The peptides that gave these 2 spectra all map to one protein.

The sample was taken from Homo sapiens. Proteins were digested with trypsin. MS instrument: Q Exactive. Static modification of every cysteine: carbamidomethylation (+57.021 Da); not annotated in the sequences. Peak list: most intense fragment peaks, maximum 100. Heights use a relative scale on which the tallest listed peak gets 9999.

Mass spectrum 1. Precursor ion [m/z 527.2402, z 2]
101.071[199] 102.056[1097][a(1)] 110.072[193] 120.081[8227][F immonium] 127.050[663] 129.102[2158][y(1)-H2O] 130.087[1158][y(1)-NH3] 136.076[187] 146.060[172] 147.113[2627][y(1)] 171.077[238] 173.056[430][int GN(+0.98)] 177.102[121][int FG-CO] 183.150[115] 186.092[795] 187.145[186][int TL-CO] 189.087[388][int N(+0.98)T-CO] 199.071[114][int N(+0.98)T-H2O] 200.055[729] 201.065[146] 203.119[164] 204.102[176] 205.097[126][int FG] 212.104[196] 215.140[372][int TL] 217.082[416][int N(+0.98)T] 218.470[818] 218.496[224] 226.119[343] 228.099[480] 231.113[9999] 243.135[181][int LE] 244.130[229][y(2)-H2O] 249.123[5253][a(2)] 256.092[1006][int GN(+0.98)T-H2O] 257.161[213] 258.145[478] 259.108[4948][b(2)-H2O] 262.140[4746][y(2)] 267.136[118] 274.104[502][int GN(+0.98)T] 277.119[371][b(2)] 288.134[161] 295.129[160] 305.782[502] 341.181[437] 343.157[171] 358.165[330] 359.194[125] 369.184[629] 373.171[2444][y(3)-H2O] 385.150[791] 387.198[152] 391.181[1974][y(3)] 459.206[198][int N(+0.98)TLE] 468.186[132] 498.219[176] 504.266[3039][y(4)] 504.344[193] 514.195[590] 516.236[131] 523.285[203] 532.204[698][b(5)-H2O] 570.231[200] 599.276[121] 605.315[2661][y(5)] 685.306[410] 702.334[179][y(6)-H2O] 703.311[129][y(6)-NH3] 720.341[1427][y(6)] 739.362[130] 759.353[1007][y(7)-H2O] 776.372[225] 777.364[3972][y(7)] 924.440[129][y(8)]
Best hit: EFGN(+0.98)TLEDK
Match probability: 99%

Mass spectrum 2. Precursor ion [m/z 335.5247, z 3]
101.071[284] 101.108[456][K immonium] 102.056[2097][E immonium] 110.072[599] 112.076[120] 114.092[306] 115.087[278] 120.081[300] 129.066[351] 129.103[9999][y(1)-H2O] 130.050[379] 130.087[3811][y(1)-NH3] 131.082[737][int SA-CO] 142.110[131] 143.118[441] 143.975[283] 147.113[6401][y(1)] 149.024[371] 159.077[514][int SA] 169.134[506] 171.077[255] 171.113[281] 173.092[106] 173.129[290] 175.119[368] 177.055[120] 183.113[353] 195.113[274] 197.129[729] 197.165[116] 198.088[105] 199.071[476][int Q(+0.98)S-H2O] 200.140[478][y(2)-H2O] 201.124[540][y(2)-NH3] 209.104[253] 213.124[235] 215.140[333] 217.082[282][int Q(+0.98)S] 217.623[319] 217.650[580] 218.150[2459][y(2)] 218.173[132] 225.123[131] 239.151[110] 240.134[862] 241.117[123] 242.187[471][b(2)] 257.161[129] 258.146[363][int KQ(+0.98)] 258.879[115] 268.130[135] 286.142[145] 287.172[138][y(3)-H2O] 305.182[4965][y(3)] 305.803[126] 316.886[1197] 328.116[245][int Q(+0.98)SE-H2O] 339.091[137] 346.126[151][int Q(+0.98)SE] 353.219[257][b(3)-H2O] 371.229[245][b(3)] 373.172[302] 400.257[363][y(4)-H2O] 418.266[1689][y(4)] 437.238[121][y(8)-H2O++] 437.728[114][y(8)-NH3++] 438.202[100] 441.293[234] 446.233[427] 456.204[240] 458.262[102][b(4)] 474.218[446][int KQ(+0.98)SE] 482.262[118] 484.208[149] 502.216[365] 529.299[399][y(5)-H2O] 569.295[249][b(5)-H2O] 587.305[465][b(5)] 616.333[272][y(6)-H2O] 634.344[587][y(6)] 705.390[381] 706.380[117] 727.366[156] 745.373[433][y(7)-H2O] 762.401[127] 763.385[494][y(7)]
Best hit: IKQ(+0.98)SELSAK
Match probability: 99%

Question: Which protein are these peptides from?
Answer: Apolipoprotein C-I (APOC1, P02654).

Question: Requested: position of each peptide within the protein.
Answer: EFGNTLEDK (39-47), IKQSELSAK (55-63).

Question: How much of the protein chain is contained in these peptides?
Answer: 22% of the sequence (18 out of 83 residues).